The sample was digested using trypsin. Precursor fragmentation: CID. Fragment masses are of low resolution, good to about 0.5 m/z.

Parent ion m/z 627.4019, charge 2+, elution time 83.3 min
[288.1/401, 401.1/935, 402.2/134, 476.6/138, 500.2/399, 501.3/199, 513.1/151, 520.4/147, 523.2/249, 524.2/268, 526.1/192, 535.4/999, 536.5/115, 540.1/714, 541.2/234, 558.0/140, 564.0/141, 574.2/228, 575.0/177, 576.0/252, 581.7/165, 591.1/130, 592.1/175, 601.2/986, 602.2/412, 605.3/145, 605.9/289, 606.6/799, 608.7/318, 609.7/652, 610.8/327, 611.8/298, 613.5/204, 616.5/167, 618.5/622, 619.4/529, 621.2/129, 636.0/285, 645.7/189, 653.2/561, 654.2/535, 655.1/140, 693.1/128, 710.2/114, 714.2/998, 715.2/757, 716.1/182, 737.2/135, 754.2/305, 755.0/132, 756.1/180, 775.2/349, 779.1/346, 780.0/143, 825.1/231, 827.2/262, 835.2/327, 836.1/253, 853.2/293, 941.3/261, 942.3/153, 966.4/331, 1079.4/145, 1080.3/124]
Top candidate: ALQNLITVLLR
Match confidence: 99%
Lower-ranked matches: -
Modified residues: none
Formula: C57H104N16O15
Mass error: +2.0 ppm
Explained intensity: 45%
Bonds covered: 8 of 10
Neutral mass: 1252.789 Da
Ion assignments:
535.4,y9 2+
714.2,y6
601.2,y5
401.1,y3
540.1,b5
618.5,precursor-H2O 2+
653.2,b6
602.2,y5 iso1
288.1,y2
500.2,y4
966.4,b9
754.2,b7
941.3,y8
523.2,b5-NH3
541.2,b5 iso1
942.3,y8 iso1
1079.4,b10
737.2,b7-NH3
402.2,y3 iso1
755.0,b7 iso1
1080.3,b10 iso1